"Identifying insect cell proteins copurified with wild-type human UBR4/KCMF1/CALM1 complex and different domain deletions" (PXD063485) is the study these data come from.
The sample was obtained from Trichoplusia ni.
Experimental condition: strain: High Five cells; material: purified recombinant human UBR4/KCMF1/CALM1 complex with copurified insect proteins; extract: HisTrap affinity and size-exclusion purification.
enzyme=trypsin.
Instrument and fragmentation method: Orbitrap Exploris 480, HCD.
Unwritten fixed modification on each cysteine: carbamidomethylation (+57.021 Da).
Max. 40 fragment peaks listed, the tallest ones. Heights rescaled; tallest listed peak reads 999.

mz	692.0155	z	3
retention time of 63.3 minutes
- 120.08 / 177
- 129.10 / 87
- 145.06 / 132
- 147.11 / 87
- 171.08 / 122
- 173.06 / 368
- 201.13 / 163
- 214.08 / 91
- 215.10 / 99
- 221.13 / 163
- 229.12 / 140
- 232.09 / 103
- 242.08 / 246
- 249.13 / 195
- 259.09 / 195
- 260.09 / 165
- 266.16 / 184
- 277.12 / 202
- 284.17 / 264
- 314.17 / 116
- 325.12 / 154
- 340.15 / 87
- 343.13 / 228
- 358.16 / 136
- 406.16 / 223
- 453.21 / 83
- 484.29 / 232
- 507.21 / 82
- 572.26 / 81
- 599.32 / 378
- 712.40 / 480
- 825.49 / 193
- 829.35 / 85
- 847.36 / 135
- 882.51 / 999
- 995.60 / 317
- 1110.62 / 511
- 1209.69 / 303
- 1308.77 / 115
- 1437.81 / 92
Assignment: DGSTFEEVVDIGLIDSLHK (confidence 99%)
PTMs: none | Monoisotopic mass: 2073.0266 Da | Error: -0.9 ppm | Intensity explained: 94% | Observed mass: 2073.025 Da | Residues whose order the peaks leave open: D1-G2, T4-E6, S16-L17
What each peak is:
- 120.08 / 177 "imm. F"
- 129.10 / 87 "y(1)-H2O"
- 145.06 / 132 "a(2)"
- 147.11 / 87 "y(1)"
- 171.08 / 122 "n/a"
- 173.06 / 368 "b(2)"
- 201.13 / 163 "int(SL)"
- 214.08 / 91 "n/a"
- 215.10 / 99 "int(VD)"
- 221.13 / 163 "int(TF-CO)"
- 229.12 / 140 "int(EV)"
- 232.09 / 103 "a(3)"
- 242.08 / 246 "b(3)-H2O"
- 249.13 / 195 "int(TF)"
- 259.09 / 195 "int(EE)"
- 260.09 / 165 "b(3)"
- 266.16 / 184 "y(2)-H2O"
- 277.12 / 202 "int(FE)"
- 284.17 / 264 "y(2)"
- 314.17 / 116 "int(VVD)"
- 325.12 / 154 "n/a"
- 340.15 / 87 "int(EEV-H2O)"
- 343.13 / 228 "b(4)-H2O"
- 358.16 / 136 "int(EEV)"
- 406.16 / 223 "int(FEE)"
- 453.21 / 83 "int(DSLH)"
- 484.29 / 232 "y(4)"
- 507.21 / 82 "int(TFEE)"
- 572.26 / 81 "n/a"
- 599.32 / 378 "y(5)"
- 712.40 / 480 "y(6)"
- 825.49 / 193 "y(7)"
- 829.35 / 85 "n/a"
- 847.36 / 135 "b(8)-H2O"
- 882.51 / 999 "y(8)"
- 995.60 / 317 "y(9)"
- 1110.62 / 511 "y(10)"
- 1209.69 / 303 "y(11)"
- 1308.77 / 115 "y(12)"
- 1437.81 / 92 "y(13)"